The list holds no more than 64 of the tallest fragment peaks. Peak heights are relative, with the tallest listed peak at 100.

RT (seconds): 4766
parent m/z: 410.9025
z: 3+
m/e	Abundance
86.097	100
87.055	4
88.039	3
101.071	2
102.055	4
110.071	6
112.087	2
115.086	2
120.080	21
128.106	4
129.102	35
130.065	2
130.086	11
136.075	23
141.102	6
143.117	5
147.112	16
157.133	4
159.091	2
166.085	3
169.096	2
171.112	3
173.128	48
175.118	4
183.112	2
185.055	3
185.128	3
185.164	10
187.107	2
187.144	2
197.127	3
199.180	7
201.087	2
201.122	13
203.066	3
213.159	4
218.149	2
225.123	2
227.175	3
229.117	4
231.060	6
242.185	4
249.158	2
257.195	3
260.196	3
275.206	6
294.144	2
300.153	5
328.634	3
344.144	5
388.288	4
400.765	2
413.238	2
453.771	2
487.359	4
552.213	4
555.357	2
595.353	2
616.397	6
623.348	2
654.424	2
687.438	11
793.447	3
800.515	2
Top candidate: SIDDLAEVIKK
Confidence: 99%
PTMs: none
Error: -0.8 ppm
Explained intensity: 70%
Fragment assignments: 86.097 is imm L/I; 173.128 is a2; 129.102 is y1-H2O; 147.112 is y1; 201.122 is b2; 687.438 is y6; 130.086 is y1-NH3; 185.164 is internal-VI-CO; 275.206 is y2; 231.060 is internal-DD; 616.397 is y5; 300.153 is internal-DLA; 344.144 is internal-IDD; 229.117 is internal-ID; 213.159 is internal-VI; 157.133 is internal-LA-CO; 487.359 is y4; 102.055 is imm E; 388.288 is y3; 242.185 is internal-IK; 203.066 is internal-DD-CO; 185.128 is internal-LA; 257.195 is y2-H2O; 88.039 is imm D; 201.087 is internal-AE; 800.515 is y7; 183.112 is b2-H2O; 400.765 is y7^2; 413.238 is internal-LAEV

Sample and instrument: The protein sample was treated with trypsin for digestion. Run on Q Exactive Plus, fragmented with HCD.